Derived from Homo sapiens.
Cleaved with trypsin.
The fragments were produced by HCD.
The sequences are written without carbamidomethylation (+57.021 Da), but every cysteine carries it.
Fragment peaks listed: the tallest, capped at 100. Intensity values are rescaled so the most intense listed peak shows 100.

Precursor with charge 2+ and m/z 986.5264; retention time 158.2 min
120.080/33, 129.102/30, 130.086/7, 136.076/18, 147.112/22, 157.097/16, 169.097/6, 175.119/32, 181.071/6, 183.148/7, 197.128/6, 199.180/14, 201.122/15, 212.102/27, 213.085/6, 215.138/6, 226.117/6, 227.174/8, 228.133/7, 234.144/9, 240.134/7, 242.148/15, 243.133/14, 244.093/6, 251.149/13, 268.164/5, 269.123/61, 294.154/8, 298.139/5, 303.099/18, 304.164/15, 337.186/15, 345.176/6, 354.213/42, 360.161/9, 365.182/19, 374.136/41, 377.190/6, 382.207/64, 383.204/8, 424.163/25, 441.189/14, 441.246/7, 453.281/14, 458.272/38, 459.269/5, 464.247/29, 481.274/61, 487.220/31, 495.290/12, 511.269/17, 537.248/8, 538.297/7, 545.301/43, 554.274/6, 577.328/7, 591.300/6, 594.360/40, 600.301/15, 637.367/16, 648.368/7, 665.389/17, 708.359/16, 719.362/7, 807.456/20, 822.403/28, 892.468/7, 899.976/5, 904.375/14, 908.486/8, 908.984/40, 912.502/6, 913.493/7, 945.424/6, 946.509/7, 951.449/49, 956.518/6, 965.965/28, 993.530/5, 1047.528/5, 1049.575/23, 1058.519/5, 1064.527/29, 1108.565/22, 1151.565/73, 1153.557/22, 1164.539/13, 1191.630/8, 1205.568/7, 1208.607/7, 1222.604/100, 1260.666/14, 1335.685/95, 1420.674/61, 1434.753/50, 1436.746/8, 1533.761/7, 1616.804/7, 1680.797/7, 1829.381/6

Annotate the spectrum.
mz,ion
175.119,y1 +R
458.272,y4 +PVS
545.301,y5 +S
708.359,y6 +Y
822.403,y7 +N
951.449,y8 +E
1064.527,y9 +L
1151.565,y10 +S
1222.604,y11 +A
1335.685,y12 +I
1434.753,y13 +V
908.486,y17^2
157.097,b1 +[Carbamyl]-L
538.297,b5
637.367,b6 +V
441.246,y4-NH3
1205.568,y11-NH3
899.976,y17-NH3^2
129.102,a1
269.123,PNG internal
382.207,PNGL internal
481.274,PNGLV internal
594.360,PNGLVI internal
136.076,imm(Y)

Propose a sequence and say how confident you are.
[Carbamyl]-LPNGLVIASLENYSPVSR (confidence 99%)

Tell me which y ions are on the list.
y1, y4, y5, y6, y7, y8, y9, y10, y11, y12, y13 and y17.